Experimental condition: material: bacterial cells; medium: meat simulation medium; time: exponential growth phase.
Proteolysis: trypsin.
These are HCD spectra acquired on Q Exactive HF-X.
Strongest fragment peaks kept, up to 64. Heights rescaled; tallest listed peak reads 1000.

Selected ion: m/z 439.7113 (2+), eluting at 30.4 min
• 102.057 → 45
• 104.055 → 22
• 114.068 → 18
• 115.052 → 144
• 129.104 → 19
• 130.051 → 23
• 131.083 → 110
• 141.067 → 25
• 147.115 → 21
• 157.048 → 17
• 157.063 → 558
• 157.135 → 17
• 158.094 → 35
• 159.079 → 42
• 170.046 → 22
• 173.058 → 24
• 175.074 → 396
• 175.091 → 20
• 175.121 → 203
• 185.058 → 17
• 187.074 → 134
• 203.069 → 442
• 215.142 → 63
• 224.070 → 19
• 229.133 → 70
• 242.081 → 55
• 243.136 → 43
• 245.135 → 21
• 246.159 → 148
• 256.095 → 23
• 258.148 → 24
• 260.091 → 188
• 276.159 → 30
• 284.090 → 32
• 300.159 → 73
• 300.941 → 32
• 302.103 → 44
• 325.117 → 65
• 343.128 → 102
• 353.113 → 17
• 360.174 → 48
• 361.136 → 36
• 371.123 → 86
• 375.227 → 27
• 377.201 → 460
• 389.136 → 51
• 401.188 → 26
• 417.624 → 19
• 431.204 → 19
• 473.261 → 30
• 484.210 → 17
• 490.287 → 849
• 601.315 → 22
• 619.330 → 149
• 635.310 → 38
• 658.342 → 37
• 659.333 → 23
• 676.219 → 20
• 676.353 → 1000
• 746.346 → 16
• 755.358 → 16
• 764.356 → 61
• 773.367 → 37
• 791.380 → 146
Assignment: SDGELMAR - very high, 99%
Molecular formula: C34H59N11O14S
Share of listed intensity explained: 76%
Backbone bonds with an ion: 7 of 7
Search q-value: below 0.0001
Protein: ATP-dependent Clp protease ATP-binding subunit (KII88_08540, A0AB35G192)
Taxon: Leuconostoc gelidum
Peak annotations: 102.057 (immonium E); 104.055 (immonium M); 158.094 (y1-NH3); 159.079 (internal-GE-CO); 173.058 (internal-DG); 175.074 (a2); 175.121 (y1); 185.058 (b2-H2O); 187.074 (internal-GE); 203.069 (b2); 215.142 (internal-EL-CO); 229.133 (y2-NH3); 242.081 (b3-H2O); 243.136 (internal-EL); 245.135 (internal-LM); 246.159 (y2); 260.091 (b3); 284.090 (internal-DGE-H2O); 300.159 (internal-GEL); 302.103 (internal-DGE); 360.174 (y3-NH3); 371.123 (b4-H2O); 377.201 (y3); 389.136 (b4); 431.204 (internal-GELM); 473.261 (y4-NH3); 484.210 (b5-H2O); 490.287 (y4); 601.315 (y5-H2O); 619.330 (y5); 658.342 (y6-H2O); 659.333 (y6-NH3); 676.353 (y6); 773.367 (y7-H2O); 791.380 (y7)